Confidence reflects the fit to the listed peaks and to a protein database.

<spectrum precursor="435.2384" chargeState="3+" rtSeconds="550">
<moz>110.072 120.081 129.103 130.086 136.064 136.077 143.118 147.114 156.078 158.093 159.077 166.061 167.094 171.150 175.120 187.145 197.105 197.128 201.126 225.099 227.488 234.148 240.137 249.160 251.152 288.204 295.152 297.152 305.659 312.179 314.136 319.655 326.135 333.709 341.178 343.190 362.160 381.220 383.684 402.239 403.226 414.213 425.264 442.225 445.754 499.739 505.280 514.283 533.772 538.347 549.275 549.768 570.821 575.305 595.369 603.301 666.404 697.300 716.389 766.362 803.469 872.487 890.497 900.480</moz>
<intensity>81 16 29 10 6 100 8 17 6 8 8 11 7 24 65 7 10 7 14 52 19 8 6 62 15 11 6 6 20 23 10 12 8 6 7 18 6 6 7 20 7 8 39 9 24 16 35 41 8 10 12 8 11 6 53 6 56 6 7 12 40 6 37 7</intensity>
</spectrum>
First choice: YIHSHAGILHR
Certainty: very strong
PTMs: none
Share of listed intensity explained: 71%
Bonds covered: 10 of 10
Assigned peaks: [(175.120, "y1 +R"), (312.179, "y2 +H"), (425.264, "y3 +L"), (538.347, "y4 +I"), (595.369, "y5 +G"), (666.404, "y6 +A"), (333.709, "y6^2"), (803.469, "y7 +H"), (402.239, "y7^2"), (890.497, "y8 +S"), (445.754, "y8^2"), (514.283, "y9^2 +H"), (343.190, "y9^3"), (570.821, "y10^2 +I"), (414.213, "b3 +YIH"), (319.655, "b5^2 +SH"), (766.362, "b7 +AG"), (383.684, "b7^2"), (158.093, "y1-NH3"), (295.152, "y2-NH3"), (872.487, "y8-H2O"), (505.280, "y9-H2O^2"), (249.160, "a2"), (197.105, "internal HS-CO"), (225.099, "internal HS"), (251.152, "internal IH"), (362.160, "internal HSH"), (110.072, "Imm-H"), (136.077, "Imm-Y")]

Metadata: Digestion protease: trypsin. Setup: Q Exactive HF, HCD.